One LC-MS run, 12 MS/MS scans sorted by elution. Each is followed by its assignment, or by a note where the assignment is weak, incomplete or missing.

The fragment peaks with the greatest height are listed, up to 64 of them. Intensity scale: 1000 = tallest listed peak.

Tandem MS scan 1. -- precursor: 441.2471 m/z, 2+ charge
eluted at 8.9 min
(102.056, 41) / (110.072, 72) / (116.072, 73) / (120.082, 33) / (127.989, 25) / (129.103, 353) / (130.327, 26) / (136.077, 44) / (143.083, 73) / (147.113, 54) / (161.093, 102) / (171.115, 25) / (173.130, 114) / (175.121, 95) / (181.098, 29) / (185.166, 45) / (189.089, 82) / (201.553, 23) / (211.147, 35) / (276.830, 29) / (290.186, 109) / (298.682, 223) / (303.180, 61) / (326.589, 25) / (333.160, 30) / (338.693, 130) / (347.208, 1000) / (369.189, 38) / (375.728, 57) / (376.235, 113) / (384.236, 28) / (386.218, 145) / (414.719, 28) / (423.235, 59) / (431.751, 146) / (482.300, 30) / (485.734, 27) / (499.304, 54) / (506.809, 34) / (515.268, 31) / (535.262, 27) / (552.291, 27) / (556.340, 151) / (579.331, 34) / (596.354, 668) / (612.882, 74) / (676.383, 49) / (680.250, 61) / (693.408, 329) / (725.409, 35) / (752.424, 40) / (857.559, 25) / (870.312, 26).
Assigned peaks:
| m/z | ion |
|---|---|
| 161.093 | a2+ |
| 189.089 | b2+ |
| 211.147 | PL internal |
| 298.682 | y5++ |
| 338.693 | y6-NH3++ |
| 347.208 | y6++ |
| 369.189 | y3-NH3+ |
| 386.218 | y3+ |
| 499.304 | y4+ |
| 579.331 | y5-NH3+ |
| 596.354 | y5+ |
| 676.383 | y6-NH3+ |
| 693.408 | y6+ |
Proposed sequence: STPPLPRN
Certainty: very high, 98%
Calculated mass: 880.4767 Da; Source protein: ATPase associated with various cellular activities AAA 3 (DEACI_1641, A0A8S0W2T7); Observed mass: 880.480 Da

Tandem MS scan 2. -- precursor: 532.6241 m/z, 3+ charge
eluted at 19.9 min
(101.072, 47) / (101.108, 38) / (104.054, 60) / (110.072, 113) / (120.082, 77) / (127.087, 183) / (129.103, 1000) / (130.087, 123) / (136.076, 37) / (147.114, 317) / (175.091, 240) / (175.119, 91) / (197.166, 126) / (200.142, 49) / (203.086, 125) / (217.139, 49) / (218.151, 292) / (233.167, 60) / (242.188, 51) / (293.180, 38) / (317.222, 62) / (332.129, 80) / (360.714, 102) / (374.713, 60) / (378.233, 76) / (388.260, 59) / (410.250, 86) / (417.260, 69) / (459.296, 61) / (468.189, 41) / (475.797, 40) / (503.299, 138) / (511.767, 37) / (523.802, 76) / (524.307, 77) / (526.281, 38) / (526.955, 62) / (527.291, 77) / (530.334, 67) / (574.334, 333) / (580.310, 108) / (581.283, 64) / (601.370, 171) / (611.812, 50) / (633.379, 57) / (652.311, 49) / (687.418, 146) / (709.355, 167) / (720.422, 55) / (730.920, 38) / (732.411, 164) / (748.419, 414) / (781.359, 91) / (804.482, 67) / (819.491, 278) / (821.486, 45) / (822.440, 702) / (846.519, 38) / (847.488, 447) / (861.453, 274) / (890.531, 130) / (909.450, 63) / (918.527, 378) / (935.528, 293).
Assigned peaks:
| m/z | ion |
|---|---|
| 101.072 | immonium Q |
| 101.108 | immonium K |
| 110.072 | immonium H |
| 175.119 | y1+ |
| 468.189 | b4+ |
| 503.299 | y4+ |
| 511.767 | b9++ |
| 526.955 | precursor-NH3+++ |
| 527.291 | precursor-NH3+++ M+1 |
| 574.334 | y5+ |
| 581.283 | b5+ |
| 633.379 | y11++ |
| 652.311 | b6+ |
| 687.418 | y6+ |
| 781.359 | b7+ |
| 909.450 | b8+ |
Proposed sequence: SNEHLAEKIASQIR
Certainty: high, 90%
Calculated mass: 1594.8427 Da; Source protein: BON domain protein (DEACI_2082, A0A8S0Y300); Observed mass: 1594.850 Da
Another precursor seems to contribute: AMEMAAAAGLK/2 at m/z 532.27, with y1+ 147.114, b2+ 203.086, y3+ 317.222, b3+ 332.129, y4+ 388.260, y5+ 459.296, y6+ 530.334, y7+ 601.370, y8+ 732.411, y9+ 861.453

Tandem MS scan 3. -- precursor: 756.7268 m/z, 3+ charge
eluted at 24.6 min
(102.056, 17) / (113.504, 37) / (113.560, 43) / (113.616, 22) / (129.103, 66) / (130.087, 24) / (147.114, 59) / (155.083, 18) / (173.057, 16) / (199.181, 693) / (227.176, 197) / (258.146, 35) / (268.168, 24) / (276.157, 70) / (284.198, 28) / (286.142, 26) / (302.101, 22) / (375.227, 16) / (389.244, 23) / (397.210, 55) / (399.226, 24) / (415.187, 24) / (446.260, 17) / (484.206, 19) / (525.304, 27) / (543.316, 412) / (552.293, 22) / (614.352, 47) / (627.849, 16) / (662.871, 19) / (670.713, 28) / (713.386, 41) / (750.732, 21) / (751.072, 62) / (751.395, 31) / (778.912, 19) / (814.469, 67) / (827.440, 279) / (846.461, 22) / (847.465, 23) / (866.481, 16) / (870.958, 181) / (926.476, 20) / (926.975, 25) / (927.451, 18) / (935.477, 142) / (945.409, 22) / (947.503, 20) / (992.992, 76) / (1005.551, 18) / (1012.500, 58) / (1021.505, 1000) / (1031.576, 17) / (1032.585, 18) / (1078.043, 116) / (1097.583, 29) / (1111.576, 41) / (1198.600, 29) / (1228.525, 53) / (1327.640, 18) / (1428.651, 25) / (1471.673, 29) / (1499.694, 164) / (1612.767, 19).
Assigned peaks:
| m/z | ion |
|---|---|
| 102.056 | immonium E |
| 129.103 | y1-H2O+ |
| 130.087 | y1-NH3+ |
| 147.114 | y1+ |
| 155.083 | PG internal |
| 173.057 | GD internal |
| 199.181 | a2+ |
| 227.176 | b2+ |
| 258.146 | y2-H2O+ |
| 268.168 | PGL internal |
| 276.157 | y2+ |
| 284.198 | b3+ |
| 286.142 | IGD internal |
| 302.101 | GDE internal |
| 389.244 | y3+ |
| 397.210 | PGLE internal |
| 399.226 | b4+ |
| 415.187 | IGDE internal |
| 446.260 | y4+ |
| 525.304 | y5-H2O+ |
| 543.316 | y5+ |
| 614.352 | y6+ |
| 662.871 | y13++ |
| 713.386 | y14++ |
| 750.732 | precursor-H2O+++ |
| 778.912 | y15++ |
| 814.469 | y8+ |
| 827.440 | y16++ |
| 870.958 | y17++ |
| 926.476 | y18-H2O++ |
| 926.975 | y18-NH3++ |
| 935.477 | y18++ |
| 992.992 | y19++ |
| 1012.500 | y20-H2O++ |
| 1021.505 | y20++ |
| 1078.043 | y21++ |
| 1097.583 | y11+ |
Proposed sequence: IIGDESPMTARPADSLAPGLEK
Certainty: very high, 99%
Calculated mass: 2267.1467 Da; Source protein: Acetyl-CoA carboxylase (DEACI_2500, A0A8S0WGS3); Observed mass: 2267.159 Da

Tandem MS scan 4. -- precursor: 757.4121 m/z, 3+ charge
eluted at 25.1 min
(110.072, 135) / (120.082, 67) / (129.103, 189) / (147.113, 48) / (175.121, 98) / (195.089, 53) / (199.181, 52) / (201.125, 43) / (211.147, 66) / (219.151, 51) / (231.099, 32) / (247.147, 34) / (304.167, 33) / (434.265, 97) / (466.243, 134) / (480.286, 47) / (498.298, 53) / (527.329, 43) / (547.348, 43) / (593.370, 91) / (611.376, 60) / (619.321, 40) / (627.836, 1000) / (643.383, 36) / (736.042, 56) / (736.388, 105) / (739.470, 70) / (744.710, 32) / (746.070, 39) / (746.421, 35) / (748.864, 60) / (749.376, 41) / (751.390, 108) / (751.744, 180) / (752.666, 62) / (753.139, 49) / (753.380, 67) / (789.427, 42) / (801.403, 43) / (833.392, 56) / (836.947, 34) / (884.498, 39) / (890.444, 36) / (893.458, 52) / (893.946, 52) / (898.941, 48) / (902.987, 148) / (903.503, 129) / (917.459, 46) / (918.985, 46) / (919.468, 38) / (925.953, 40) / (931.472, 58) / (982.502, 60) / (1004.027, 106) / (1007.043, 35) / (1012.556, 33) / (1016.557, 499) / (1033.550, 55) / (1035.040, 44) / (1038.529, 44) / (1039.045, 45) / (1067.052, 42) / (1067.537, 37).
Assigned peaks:
| m/z | ion |
|---|---|
| 120.082 | immonium F |
| 175.121 | y1+ |
| 219.151 | a2+ |
| 247.147 | b2+ |
| 304.167 | b3+ |
| 466.243 | y3+ |
| 619.321 | y9-NH3++ |
| 627.836 | y9++ |
| 643.383 | b11++ |
| 751.390 | precursor-H2O+++ |
| 751.744 | precursor-NH3+++ |
| 836.947 | b14-NH3++ |
| 884.498 | b8-NH3+ |
| 902.987 | b15++ |
| 918.985 | y14-NH3++ |
| 1004.027 | y16-NH3++ |
| 1012.556 | y16++ |
| 1016.557 | b9+ |
Proposed sequence: FVGILTNRDLRFEKDYQR
Certainty: high, 90%
Calculated mass: 2269.1967 Da; Source protein: Inosine-5'-monophosphate dehydrogenase (guaB, A0A8S0VY11); Observed mass: 2269.214 Da

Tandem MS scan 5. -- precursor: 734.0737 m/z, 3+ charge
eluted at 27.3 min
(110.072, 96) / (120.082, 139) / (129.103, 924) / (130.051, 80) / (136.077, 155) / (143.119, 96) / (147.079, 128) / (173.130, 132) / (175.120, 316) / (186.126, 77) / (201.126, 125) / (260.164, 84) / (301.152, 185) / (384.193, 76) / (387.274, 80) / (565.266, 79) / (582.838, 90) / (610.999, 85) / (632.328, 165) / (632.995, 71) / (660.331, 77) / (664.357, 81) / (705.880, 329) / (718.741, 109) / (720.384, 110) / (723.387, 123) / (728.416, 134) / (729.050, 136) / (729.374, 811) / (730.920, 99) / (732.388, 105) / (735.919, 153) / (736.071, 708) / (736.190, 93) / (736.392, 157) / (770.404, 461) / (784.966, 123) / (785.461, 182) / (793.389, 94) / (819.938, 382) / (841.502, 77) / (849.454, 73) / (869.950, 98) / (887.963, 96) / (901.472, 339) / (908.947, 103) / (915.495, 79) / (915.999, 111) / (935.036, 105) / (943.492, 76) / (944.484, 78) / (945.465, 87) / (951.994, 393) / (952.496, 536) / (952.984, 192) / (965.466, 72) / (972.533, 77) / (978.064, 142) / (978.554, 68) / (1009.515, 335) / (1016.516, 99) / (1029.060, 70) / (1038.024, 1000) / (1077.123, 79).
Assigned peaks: no assignments
Proposed sequence: not identified
Observed mass: 2199.199 Da

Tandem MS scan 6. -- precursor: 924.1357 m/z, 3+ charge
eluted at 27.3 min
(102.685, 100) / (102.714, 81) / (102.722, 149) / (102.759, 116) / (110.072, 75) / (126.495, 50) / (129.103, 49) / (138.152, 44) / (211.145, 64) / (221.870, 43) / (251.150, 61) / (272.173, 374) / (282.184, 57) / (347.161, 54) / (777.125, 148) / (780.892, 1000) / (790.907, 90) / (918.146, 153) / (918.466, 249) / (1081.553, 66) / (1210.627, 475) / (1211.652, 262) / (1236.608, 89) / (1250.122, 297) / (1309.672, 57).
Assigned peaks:
| m/z | ion |
|---|---|
| 110.072 | immonium H |
| 251.150 | b2+ |
| 272.173 | y2+ |
| 780.892 | y13++ |
| 790.907 | b13++ |
| 918.466 | precursor-NH3+++ |
| 1210.627 | b10+ |
| 1250.122 | b21++ |
| 1309.672 | b11+ |
Proposed sequence: HLLIFERGEDVRDEIYPESAEPR
Certainty: low, 60%
Observed mass: 2769.385 Da

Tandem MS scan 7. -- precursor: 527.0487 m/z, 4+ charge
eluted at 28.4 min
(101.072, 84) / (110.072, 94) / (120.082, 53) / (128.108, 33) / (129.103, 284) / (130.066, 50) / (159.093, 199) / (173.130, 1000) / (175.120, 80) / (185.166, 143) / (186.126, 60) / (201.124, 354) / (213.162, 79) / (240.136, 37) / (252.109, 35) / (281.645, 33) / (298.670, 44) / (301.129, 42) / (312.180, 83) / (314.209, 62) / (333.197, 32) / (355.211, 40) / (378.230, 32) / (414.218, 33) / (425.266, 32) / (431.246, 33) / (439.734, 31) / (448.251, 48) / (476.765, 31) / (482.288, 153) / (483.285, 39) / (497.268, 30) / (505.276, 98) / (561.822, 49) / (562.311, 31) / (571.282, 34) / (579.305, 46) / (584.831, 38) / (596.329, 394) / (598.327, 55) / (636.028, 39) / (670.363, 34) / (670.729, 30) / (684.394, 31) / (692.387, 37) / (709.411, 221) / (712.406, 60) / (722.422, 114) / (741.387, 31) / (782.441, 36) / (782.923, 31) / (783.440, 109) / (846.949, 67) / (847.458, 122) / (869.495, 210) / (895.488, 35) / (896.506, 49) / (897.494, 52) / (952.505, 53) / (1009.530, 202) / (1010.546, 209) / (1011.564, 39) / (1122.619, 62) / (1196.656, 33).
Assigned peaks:
| m/z | ion |
|---|---|
| 101.072 | immonium Q |
| 110.072 | immonium H |
| 159.093 | immonium W |
| 173.130 | a2+ |
| 175.120 | y1+ |
| 185.166 | VL-CO internal |
| 201.124 | b2+ |
| 213.162 | VL internal |
| 298.670 | y5++ |
| 301.129 | GGW internal |
| 312.180 | y2+ |
| 314.209 | b3+ |
| 355.211 | y6++ |
| 414.218 | WLN internal |
| 425.266 | y3+ |
| 439.734 | y7-NH3++ |
| 448.251 | y7++ |
| 476.765 | y8++ |
| 482.288 | y4+ |
| 483.285 | b9-H2O++ |
| 505.276 | y9++ |
| 561.822 | y10++ |
| 579.305 | y5-NH3+ |
| 596.329 | y5+ |
| 692.387 | y6-NH3+ |
| 709.411 | y6+ |
| 782.441 | y14++ |
| 846.949 | y15++ |
| 847.458 | y15++ M+1 |
| 895.488 | y7+ |
| 896.506 | y16++ |
| 897.494 | b17++ |
| 952.505 | y8+ |
| 1009.530 | y9+ |
| 1122.619 | y10+ |
Proposed sequence: TVLVEKNQALGGWLNGLHR
Certainty: very high, 99%
Calculated mass: 2104.1542 Da; Source protein: CoB--CoM heterodisulfide reductase 1 iron-sulfur subunit A (DEACI_0457, A0A8S0W1S7); Observed mass: 2104.166 Da

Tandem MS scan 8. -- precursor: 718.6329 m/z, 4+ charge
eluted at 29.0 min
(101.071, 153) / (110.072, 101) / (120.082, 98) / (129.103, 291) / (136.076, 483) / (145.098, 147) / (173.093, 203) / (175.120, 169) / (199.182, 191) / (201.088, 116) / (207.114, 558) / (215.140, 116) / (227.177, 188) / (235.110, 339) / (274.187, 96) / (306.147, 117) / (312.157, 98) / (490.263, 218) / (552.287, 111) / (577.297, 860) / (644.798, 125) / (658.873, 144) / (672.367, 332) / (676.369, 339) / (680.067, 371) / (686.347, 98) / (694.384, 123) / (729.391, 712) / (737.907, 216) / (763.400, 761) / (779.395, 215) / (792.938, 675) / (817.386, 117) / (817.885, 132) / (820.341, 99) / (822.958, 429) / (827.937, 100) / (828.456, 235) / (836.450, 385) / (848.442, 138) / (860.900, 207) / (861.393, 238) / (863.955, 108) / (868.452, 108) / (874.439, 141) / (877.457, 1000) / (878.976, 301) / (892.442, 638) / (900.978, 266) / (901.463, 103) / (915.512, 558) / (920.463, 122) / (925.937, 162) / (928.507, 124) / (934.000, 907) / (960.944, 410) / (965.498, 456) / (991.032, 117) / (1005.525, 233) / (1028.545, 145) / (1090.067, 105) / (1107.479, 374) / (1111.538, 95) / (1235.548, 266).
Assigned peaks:
| m/z | ion |
|---|---|
| 145.098 | a2+ |
| 173.093 | b2+ |
| 175.120 | y1+ |
| 274.187 | y2+ |
| 490.263 | y4+ |
| 552.287 | b17+++ |
| 577.297 | y5+ |
| 676.369 | y6+ |
| 763.400 | y7+ |
| 779.395 | b16++ |
| 868.452 | b18-H2O++ |
| 874.439 | y8-H2O+ |
| 877.457 | b18++ |
| 892.442 | y8+ |
| 934.000 | b19++ |
| 1005.525 | y9+ |
| 1090.067 | b22-NH3++ |
Proposed sequence: TAASDDGKTAATKIEPPVILESVSSEVR
Certainty: high, 90%
Calculated mass: 2870.4873 Da; Observed mass: 2870.502 Da

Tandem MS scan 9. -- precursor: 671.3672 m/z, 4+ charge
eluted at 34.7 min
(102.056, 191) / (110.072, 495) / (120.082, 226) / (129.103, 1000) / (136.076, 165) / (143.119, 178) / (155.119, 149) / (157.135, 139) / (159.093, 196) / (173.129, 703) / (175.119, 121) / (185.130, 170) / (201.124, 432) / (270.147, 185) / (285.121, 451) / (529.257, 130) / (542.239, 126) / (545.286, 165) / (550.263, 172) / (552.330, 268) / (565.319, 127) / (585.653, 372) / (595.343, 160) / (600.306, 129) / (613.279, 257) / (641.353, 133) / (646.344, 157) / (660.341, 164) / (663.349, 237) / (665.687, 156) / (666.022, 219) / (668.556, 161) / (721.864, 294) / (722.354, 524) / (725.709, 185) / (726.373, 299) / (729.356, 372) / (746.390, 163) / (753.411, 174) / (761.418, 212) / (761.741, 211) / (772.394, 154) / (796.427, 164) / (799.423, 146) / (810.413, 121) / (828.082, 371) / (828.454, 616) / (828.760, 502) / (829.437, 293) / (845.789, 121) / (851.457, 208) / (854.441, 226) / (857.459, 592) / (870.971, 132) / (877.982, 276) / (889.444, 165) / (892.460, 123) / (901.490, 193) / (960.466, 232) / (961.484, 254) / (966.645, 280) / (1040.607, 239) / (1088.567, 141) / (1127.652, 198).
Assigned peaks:
| m/z | ion |
|---|---|
| 102.056 | immonium E |
| 110.072 | immonium H |
| 136.076 | immonium Y |
| 159.093 | immonium W |
| 173.129 | a2+ |
| 201.124 | b2+ |
| 270.147 | b3-H2O+ |
| 285.121 | y2+ |
| 542.239 | y4+ |
| 600.306 | y10-NH3++ |
| 613.279 | y5+ |
| 721.864 | y12++ |
| 726.373 | y6+ |
| 761.418 | y20+++ |
| 772.394 | y13++ |
| 845.789 | b23+++ |
| 889.444 | y7+ |
| 960.466 | y8+ |
| 1088.567 | y9+ |
Proposed sequence: LSSLGLRIDALTPEQKAYLAAWHE
Certainty: high, 90%
Calculated mass: 2681.4177 Da; Source protein: Adenosylhomocysteinase (ahcY, A0A8S0W2Z2); Observed mass: 2681.440 Da

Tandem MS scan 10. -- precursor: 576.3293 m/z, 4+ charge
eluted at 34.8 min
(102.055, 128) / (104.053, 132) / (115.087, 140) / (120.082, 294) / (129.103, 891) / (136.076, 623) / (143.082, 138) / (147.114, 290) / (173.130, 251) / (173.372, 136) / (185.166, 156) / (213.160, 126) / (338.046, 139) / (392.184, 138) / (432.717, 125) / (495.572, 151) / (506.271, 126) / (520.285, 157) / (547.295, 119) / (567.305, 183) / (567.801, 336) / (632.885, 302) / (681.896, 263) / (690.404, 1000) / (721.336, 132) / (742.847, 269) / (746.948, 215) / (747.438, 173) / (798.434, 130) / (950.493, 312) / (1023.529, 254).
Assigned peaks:
| m/z | ion |
|---|---|
| 115.087 | a2+ |
| 120.082 | immonium F |
| 129.103 | y1-H2O+ |
| 136.076 | immonium Y |
| 143.082 | b2+ |
| 147.114 | y1+ |
| 392.184 | LYD internal |
| 632.885 | y12++ |
| 681.896 | y13-NH3++ |
| 690.404 | y13++ |
| 746.948 | y14++ |
Proposed sequence: AALLYDYLDGSTLFKGTVVKK
Certainty: high, 90%
Calculated mass: 2301.2620 Da; Source protein: Phosphoserine aminotransferase (serC, A0A8S0XUR1); Observed mass: 2301.288 Da

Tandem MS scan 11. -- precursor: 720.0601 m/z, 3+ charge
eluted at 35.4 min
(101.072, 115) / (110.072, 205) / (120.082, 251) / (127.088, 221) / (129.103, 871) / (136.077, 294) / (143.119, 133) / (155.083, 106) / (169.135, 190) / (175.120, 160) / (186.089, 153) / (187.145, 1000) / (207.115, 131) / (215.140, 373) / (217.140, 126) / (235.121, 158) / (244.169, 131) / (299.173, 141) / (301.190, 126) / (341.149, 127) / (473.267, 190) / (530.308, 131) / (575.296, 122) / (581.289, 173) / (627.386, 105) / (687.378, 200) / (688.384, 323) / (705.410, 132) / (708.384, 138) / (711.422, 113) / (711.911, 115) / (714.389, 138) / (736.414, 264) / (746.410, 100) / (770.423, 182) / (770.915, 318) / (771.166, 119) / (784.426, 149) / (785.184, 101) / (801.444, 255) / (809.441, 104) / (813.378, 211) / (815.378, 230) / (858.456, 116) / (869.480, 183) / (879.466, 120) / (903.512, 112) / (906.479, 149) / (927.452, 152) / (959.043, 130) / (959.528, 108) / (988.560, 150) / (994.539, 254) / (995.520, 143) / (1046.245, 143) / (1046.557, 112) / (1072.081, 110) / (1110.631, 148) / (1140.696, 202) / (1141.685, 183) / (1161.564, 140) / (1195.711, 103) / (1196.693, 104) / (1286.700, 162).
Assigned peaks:
| m/z | ion |
|---|---|
| 120.082 | immonium F |
| 473.267 | b8++ |
| 575.296 | b5+ |
| 687.378 | y6+ |
| 688.384 | b6+ |
| 714.389 | precursor-NH3+++ |
| 736.414 | b13++ |
| 906.479 | b16++ |
Proposed sequence: DGRFVLKELEGLNPENLKS
Certainty: high, 90%
Calculated mass: 2157.1430 Da; Source protein: Peptidase M29 aminopeptidase II (DEACI_1959, A0A8S0W925); Observed mass: 2157.158 Da

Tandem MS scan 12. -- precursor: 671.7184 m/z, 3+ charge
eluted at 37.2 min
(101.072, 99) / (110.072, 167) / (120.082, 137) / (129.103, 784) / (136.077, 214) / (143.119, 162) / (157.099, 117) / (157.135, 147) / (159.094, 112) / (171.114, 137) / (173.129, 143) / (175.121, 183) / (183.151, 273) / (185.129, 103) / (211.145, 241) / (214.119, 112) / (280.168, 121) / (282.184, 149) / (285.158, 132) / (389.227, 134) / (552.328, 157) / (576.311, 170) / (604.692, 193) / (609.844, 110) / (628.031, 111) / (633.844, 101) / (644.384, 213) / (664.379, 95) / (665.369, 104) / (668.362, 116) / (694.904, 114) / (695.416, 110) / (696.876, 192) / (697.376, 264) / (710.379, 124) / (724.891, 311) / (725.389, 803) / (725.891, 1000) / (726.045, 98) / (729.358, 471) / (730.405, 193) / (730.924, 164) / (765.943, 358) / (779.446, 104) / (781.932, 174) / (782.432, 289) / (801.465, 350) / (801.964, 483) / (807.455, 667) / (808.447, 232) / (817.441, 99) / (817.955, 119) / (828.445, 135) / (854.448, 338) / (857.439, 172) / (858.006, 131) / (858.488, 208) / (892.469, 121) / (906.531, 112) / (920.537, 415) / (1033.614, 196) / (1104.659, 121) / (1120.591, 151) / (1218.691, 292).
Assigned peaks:
| m/z | ion |
|---|---|
| 101.072 | immonium Q |
| 136.077 | immonium Y |
| 175.121 | y1+ |
| 214.119 | AAA internal |
| 282.184 | PLA internal |
| 285.158 | AVN internal |
| 604.692 | y18+++ |
| 609.844 | y11++ |
| 644.384 | y6+ |
| 694.904 | y13++ |
| 765.943 | y15++ |
| 801.465 | y16++ |
| 801.964 | y16++ M+1 |
| 807.455 | y7+ |
| 858.006 | y17++ |
| 892.469 | b11-NH3+ |
| 906.531 | y18++ |
| 920.537 | y8+ |
| 1033.614 | y9+ |
| 1104.659 | y10+ |
| 1218.691 | y11+ |
Proposed sequence: GGSPLAAAAVNALIYQAAAKR
Certainty: very high, 99%
Calculated mass: 2012.1167 Da; Source protein: Cobyric acid synthase (cobQ, A0A8S0W8L8); Observed mass: 2012.133 Da

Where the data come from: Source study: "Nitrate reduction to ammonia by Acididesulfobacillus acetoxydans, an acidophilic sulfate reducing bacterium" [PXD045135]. Sample: Acididesulfobacillus acetoxydans. Proteins were cut into peptides with trypsin. Instrument used: Orbitrap Exploris 480. Fragmentation used: HCD.